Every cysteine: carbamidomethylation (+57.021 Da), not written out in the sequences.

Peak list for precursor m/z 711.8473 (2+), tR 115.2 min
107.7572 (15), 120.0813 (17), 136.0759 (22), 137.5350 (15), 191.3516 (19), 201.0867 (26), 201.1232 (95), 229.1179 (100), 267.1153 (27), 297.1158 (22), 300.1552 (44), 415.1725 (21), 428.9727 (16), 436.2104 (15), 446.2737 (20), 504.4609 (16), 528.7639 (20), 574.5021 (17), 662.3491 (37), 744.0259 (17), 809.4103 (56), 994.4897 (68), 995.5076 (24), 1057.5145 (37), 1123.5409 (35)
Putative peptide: DLAEGQFSEATVR 0.99
Mods: none
Molecular formula: C60H95N17O23
Protein: Uncharacterized protein (LOC112293384, A0A2K1L0J5)
Peaks accounted for:
120.08  imm. F
201.09  internal-AE
201.12  a2
229.12  b2
300.16  b3
446.27  y4
662.35  y6
809.41  y7
994.49  y9
1123.54  y10

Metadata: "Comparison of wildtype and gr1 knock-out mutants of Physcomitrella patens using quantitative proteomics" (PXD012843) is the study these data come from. The biological source of the sample is Physcomitrium patens. The sample: material: protonema; treatment: high light; time: 1 h; mixed genotypes: wild type background (plastid roGFP2 sensor line) and gr1 knockout. The peptides come from proteins digested with trypsin. Instrument: Q Exactive (fragmentation by HCD).